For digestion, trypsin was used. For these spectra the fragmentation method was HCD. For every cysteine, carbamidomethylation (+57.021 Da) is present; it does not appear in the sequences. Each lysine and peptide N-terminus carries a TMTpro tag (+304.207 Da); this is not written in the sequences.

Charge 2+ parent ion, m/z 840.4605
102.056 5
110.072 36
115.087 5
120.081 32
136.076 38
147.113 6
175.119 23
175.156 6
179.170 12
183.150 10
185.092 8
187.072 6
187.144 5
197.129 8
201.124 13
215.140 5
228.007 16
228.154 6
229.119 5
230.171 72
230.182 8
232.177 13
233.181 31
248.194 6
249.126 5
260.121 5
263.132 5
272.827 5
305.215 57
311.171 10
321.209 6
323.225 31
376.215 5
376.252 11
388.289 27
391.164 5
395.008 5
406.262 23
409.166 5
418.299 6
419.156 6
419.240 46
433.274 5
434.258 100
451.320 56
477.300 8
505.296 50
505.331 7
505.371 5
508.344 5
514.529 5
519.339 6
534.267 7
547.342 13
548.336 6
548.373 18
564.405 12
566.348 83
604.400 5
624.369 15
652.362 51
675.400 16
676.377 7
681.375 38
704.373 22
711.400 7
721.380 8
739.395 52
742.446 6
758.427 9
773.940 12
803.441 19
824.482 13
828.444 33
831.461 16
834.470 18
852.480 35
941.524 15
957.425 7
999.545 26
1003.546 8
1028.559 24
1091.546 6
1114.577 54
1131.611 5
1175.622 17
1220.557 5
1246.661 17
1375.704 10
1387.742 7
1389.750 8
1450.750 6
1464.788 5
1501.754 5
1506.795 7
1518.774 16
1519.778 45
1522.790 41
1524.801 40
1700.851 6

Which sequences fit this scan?
- EAFSLFDKD	0.99

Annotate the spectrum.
[(434.258, "b1+"), (566.348, "y2+"), (305.215, "whole tag"), (1114.577, "b7+"), (739.395, "b4+"), (652.362, "b3+"), (505.296, "b2+"), (681.375, "y3+"), (852.480, "b5+"), (828.444, "y4+"), (120.081, "imm F"), (999.545, "b6+"), (1028.559, "y6+"), (406.262, "a1+"), (834.470, "b5-H2O+"), (1246.661, "y8+"), (1175.622, "y7+"), (831.461, "p-H2O++"), (941.524, "y5+"), (624.369, "a3+"), (201.124, "SL internal"), (824.482, "a5+"), (773.940, "b8++"), (477.300, "a2+"), (721.380, "b4-H2O+"), (711.400, "a4+"), (548.336, "y2-H2O+"), (102.056, "imm E")]